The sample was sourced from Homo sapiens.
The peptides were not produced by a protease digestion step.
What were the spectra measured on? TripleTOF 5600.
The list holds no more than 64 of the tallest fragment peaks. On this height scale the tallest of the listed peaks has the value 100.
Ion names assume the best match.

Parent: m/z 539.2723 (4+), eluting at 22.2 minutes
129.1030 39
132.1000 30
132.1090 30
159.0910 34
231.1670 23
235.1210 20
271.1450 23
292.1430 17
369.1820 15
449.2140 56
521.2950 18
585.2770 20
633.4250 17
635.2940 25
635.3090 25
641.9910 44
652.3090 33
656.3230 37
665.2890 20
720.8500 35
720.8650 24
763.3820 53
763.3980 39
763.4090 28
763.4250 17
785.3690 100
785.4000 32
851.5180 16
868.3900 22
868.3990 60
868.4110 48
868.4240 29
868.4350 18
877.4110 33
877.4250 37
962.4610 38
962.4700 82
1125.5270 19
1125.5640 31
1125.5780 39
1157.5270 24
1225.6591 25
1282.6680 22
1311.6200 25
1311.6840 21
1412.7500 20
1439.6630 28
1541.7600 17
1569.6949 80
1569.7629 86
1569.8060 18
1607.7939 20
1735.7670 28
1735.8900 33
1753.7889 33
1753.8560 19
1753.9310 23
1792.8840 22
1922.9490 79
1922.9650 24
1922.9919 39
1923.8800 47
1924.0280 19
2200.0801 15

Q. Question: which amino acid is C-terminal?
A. L/I (leucine or isoleucine).

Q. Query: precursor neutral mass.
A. M = (m/z − 1.00728) × 4 = 2153.060 Da.

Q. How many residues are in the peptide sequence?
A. Peptide length = 18 residues.

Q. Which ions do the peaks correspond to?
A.
| m/z | ion |
|---|---|
| 132.1000 | y1 |
| 231.1670 | y2 |
| 449.2140 | b3 |
| 635.2940 | b4 |
| 763.3820 | b5 |
| 1125.5640 | b9 |
| 1311.6200 | b10 |
| 656.3230 | b10++ |
| 720.8500 | b11++ |
| 1569.6949 | b12 |
| 785.3690 | b12++ |
| 1753.7889 | b14 |
| 877.4110 | b14++ |
| 585.2770 | b14+++ |
| 1923.8800 | b16 |
| 962.4610 | b16++ |
| 641.9910 | b16+++ |
| 1735.7670 | b14-H2O |
| 868.3990 | b14-H2O++ |
| 292.1430 | int(PHG) |
| 159.0910 | imm. W |

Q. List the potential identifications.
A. RYEWKPHGAWEEPSLGVL
P(correct): 99%
Other candidates: none

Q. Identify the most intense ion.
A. m/z 785.3690, ion b12++, the first 12 residues (RYEWKPHGAWEE), charge 2+.